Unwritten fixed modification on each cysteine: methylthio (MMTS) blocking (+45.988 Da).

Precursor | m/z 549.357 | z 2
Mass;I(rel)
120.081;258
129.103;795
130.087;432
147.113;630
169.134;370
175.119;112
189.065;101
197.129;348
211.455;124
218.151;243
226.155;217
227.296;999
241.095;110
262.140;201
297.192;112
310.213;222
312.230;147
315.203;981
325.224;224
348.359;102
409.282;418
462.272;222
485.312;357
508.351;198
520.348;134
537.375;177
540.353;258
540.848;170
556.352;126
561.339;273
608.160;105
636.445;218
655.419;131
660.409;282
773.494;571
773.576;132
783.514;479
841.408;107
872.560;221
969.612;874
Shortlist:
- KPVLVVFPAK (99%)
Modifications: none
Chemical formula: C55H92N12O11
Monoisotopic mass: 1096.7009 Da
Intensity explained: 82%
Cleavages seen: 9 of 9
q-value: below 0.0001
Measured neutral mass: 1096.699 Da
Residues the ladder does not order: none
Labelled peaks: 120.081 (imm F) | 129.103 (y1-H2O) | 130.087 (y1-NH3) | 147.113 (y1) | 169.134 (int. PV-CO) | 197.129 (int. PV) | 218.151 (y2) | 226.155 (b2) | 297.192 (y3-H2O) | 310.213 (b6-NH3(2+)) | 312.230 (int. VLV) | 315.203 (y3) | 325.224 (b3) | 409.282 (int. PVLV) | 462.272 (y4) | 485.312 (y9(2+)) | 508.351 (int. PVLVV) | 520.348 (b5-NH3) | 537.375 (b5) | 540.353 (precursor-H2O(2+)) | 540.848 (precursor-NH3(2+)) | 561.339 (y5) | 636.445 (b6) | 655.419 (int. PVLVVF) | 660.409 (y6) | 773.494 (y7) | 783.514 (b7) | 872.560 (y8) | 969.612 (y9)

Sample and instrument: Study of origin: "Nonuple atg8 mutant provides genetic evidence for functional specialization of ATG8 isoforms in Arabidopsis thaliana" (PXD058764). Sample organism: Arabidopsis thaliana. Conditions of this sample: strain: Col-0; material: seedlings, 7-day-old; extract: streptavidin pull-down of biotinylated proteins, on-bead trypsin digest. Enzymatic digestion was performed using trypsin. The spectra come from Orbitrap Exploris 480, and fragmentation was by HCD.